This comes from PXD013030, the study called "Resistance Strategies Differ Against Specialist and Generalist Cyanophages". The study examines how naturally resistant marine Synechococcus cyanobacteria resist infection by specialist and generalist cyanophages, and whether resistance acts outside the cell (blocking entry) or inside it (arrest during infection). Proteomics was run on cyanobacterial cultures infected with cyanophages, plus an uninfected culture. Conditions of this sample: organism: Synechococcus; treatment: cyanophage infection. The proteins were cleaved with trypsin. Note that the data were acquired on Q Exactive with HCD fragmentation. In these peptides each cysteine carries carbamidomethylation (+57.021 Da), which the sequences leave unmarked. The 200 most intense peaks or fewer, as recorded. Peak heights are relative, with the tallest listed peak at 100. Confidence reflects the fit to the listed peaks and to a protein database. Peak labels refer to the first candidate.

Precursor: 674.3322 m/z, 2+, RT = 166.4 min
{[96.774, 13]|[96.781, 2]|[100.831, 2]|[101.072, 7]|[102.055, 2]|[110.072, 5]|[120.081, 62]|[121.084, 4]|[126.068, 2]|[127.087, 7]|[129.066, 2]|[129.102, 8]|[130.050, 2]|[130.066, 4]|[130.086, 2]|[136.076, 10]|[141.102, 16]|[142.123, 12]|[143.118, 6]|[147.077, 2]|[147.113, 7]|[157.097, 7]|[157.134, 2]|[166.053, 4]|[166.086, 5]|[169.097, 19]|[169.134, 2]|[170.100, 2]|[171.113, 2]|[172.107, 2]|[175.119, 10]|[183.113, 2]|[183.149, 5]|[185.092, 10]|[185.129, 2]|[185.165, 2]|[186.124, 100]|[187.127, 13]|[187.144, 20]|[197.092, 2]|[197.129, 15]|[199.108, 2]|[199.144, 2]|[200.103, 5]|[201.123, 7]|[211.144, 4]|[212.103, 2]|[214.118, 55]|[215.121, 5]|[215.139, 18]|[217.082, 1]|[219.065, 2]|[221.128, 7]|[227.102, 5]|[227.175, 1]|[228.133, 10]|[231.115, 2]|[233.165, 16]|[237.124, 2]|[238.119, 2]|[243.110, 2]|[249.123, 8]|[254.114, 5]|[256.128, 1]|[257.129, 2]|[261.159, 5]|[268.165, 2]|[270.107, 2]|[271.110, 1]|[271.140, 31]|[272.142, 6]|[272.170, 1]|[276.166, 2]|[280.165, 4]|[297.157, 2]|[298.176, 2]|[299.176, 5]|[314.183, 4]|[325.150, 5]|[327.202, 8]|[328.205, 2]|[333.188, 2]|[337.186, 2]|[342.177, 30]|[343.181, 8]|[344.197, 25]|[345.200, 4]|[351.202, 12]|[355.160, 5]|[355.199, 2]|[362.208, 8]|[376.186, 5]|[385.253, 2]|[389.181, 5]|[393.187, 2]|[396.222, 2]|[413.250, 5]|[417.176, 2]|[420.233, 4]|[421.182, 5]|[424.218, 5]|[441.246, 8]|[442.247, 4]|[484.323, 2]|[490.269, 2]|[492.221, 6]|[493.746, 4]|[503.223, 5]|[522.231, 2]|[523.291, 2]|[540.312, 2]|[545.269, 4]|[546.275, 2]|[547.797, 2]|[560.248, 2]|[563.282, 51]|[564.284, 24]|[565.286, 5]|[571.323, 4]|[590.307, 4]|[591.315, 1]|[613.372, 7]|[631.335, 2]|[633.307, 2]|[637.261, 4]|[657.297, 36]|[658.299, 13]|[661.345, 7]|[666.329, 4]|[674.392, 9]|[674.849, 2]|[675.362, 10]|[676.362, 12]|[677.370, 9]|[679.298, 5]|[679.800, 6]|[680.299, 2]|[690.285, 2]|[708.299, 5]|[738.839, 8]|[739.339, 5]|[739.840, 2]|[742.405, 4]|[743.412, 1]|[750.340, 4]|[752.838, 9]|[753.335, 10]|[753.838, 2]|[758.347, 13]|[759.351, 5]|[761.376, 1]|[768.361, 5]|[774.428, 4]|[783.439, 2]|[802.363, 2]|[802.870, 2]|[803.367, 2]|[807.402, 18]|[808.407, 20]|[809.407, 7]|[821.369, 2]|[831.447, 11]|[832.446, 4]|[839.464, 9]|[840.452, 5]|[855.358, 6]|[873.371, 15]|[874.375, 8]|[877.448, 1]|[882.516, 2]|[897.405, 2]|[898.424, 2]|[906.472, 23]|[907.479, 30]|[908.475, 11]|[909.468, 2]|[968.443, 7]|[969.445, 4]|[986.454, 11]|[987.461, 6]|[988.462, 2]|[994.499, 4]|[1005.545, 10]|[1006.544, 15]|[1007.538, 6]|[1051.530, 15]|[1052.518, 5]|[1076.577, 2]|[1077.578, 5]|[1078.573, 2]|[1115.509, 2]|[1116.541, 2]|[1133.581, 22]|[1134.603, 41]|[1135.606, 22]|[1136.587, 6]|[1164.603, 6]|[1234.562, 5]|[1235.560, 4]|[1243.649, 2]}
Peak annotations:
120.081: immonium F
657.297: y6
344.197: b3-H2O
187.144: a2
215.139: b2
873.371: y8
197.129: b2-H2O
758.347: y7
658.299: y6 13C
986.454: y9
874.375: y8 13C
362.208: b3
968.443: y9-H2O
492.221: int. PGHEA
987.461: y9 13C
855.358: y8-H2O
421.182: int. PGHE
759.351: y7 13C
376.186: int. FLD
503.223: y4
166.086: y1
1234.562: y11
110.072: immonium H
345.200: b3-H2O 13C
590.307: b5
1235.560: y11 13C
121.084: immonium F 13C
969.445: y9-H2O 13C
560.248: y5
393.187: int. TPGH
238.119: int. TPG-H2O
1115.509: y10-H2O
988.462: y9 13C2
102.055: immonium E
237.124: y2
591.315: b5 13C
256.128: int. TPG
Proposed peptide: ITFLDTPGHEAF, 0.65; alternatively LTFLDTPGHEAF, 0.35
Neutral mass: 1346.650 Da